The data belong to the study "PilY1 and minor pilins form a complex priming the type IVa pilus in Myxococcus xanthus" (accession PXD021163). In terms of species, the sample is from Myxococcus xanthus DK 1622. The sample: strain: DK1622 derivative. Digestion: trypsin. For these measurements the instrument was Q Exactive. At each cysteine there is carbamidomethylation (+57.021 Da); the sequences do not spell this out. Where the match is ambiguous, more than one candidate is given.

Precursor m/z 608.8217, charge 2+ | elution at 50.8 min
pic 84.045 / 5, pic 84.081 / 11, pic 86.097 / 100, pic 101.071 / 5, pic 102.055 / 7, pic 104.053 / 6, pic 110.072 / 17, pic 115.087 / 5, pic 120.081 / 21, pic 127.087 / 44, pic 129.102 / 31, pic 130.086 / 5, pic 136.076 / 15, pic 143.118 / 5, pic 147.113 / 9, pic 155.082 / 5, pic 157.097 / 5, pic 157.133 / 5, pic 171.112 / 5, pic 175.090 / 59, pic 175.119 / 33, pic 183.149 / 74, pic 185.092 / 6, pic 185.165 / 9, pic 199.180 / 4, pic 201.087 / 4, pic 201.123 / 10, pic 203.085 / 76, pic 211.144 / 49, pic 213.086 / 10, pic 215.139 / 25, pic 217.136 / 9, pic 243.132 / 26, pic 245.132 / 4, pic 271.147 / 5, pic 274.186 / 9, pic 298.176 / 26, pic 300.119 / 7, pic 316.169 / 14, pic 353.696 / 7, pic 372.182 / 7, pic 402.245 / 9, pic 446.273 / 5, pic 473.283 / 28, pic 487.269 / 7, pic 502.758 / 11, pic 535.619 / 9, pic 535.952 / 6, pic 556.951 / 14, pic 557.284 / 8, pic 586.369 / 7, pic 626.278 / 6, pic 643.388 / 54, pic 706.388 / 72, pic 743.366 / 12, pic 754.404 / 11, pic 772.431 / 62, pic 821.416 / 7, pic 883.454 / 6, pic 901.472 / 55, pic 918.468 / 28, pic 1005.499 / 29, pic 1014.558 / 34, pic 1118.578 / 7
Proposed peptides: {"AMLEEGLAQVR": "secure, 99%"}
Elemental formula: C51H89N15O17S; Precursor mass error: +0.6 ppm; Intensity explained: 51%; Cleavages seen: 9 of 10; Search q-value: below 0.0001; From protein: Conserved domain protein (MXAN_2601, Q1D953)
Fragment annotation: 84.045 = immonium E-H2O | 86.097 = immonium L/I | 101.071 = immonium Q | 102.055 = immonium E | 104.053 = immonium M | 143.118 = internal GL-CO | 171.112 = internal GL | 175.090 = a(2)+ | 175.119 = y(1)+ | 203.085 = b(2)+ | 215.139 = internal LE-CO | 217.136 = internal ML-CO | 243.132 = internal LE | 245.132 = internal ML | 274.186 = y(2)+ | 316.169 = b(3)+ | 402.245 = y(3)+ | 473.283 = y(4)+ | 586.369 = y(5)+ | 643.388 = y(6)+ | 772.431 = y(7)+ | 901.472 = y(8)+ | 1014.558 = y(9)+